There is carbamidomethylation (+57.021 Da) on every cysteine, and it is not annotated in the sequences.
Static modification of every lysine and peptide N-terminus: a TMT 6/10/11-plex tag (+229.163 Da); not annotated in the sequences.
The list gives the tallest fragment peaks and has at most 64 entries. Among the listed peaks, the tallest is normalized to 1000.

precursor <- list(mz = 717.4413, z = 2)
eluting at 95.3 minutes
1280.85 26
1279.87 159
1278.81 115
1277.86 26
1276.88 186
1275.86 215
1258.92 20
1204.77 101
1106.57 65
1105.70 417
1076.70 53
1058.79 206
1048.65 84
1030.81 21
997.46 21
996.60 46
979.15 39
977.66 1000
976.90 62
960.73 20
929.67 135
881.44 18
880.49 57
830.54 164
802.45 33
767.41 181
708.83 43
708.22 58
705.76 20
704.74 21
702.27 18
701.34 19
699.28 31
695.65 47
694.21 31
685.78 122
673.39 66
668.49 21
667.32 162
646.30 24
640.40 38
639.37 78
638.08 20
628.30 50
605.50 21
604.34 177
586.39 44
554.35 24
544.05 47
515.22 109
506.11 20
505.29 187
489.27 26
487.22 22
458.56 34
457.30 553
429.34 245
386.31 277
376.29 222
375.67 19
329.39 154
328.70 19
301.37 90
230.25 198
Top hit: VGAPLYVEK (prob. 0.99)
Modified residues: only the fixed ones | Formula: C62[13C]8H114N12[15N]2O17 | Error: -1.0 ppm | Explained intensity: 67% | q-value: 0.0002 | Observed mass: 1432.868 Da | Order not fixed by the main ion series: none
Peak labels: 301.37 is a1; 329.39 is b1; 376.29 is y1; 386.31 is b2; 429.34 is a3; 457.30 is b3; 487.22 is y2-H2O; 489.27 is y6^2+; 505.29 is y2; 506.11 is y2 isotope; 554.35 is b4; 586.39 is y3-H2O; 604.34 is y3; 605.50 is y3 isotope; 667.32 is b5; 668.49 is b5 isotope; 767.41 is y4; 802.45 is a6; 830.54 is b6; 880.49 is y5; 881.44 is y5 isotope; 929.67 is b7; 977.66 is y6; 1048.65 is y7; 1058.79 is b8; 1105.70 is y8; 1106.57 is y8 isotope

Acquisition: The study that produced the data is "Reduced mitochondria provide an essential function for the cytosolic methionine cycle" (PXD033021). Sampled organism(s): Paratrimastix pyriformis. Enzymatic digestion was performed using trypsin. Acquisition details: instrument Orbitrap Fusion, fragmentation CID. Low-resolution MS/MS; allow 0.5 m/z on fragment masses.